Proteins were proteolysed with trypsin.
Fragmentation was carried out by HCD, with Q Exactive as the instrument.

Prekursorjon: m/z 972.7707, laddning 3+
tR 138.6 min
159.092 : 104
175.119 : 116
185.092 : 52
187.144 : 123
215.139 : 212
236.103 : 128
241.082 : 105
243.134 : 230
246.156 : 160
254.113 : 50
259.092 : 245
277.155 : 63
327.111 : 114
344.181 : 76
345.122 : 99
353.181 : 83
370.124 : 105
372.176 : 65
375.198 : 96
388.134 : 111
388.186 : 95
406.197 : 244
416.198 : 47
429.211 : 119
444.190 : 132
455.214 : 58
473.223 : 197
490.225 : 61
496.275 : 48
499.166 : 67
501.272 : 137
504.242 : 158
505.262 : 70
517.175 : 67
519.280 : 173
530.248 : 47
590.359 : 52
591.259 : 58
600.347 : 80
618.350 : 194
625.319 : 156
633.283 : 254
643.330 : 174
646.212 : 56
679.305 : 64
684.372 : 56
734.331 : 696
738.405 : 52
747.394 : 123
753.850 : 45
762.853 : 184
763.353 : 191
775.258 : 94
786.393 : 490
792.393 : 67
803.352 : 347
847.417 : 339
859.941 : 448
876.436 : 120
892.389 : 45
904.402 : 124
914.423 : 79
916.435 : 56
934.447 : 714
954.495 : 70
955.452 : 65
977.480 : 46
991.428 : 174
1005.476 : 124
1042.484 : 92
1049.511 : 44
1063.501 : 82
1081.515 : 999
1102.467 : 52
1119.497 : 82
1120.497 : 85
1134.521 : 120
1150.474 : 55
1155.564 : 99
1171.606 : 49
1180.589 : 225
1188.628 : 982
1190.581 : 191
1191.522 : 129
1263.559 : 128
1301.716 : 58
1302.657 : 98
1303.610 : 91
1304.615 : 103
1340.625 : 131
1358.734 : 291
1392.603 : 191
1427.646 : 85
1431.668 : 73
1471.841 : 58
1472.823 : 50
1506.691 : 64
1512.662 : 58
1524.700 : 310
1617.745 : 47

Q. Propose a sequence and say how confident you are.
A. ELYLVEEEEEEPSC(cam)VFSLTEEEAR
Confidence: 0.99

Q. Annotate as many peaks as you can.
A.
- 175.119: y1
- 185.092: int(PS)
- 215.139: a2
- 241.082: int(EE-H2O)
- 243.134: b2
- 246.156: y2
- 259.092: int(EE)
- 277.155: int(LY)
- 327.111: int(PSC(cam)-H2O)
- 344.181: int(LTE)
- 345.122: int(PSC(cam))
- 370.124: int(EEE-H2O)
- 375.198: y3
- 388.134: int(EEE)
- 388.186: b3-H2O
- 406.197: b3
- 444.190: int(PSC(cam)V)
- 473.223: int(LTEE)
- 501.272: b4-H2O
- 504.242: y4
- 505.262: int(YLVE)
- 517.175: int(EEEE)
- 519.280: b4
- 591.259: int(PSC(cam)VF)
- 618.350: b5
- 633.283: y5
- 734.331: y6
- 747.394: b6
- 753.850: y13-H2O 2+
- 762.853: y13 2+
- 763.353: y13 2+ M+1
- 847.417: y7
- 876.436: b7
- 916.435: y8-H2O
- 934.447: y8
- 977.480: a8
- 1005.476: b8
- 1063.501: y9-H2O
- 1081.515: y9
- 1134.521: b9
- 1180.589: y10
- 1263.559: b10
- 1340.625: y11
- 1392.603: b11
- 1427.646: y12
- 1506.691: y13-H2O
- 1524.700: y13
Looks chimeric with: IEWLAAYEEENYVIAQSTPTDEEGR/3 at m/z 971.79, with b3 429.211, y4 490.225, b6 684.372, y7 803.352, y8 904.402, y9 991.428, y10 1119.497, y12 1303.610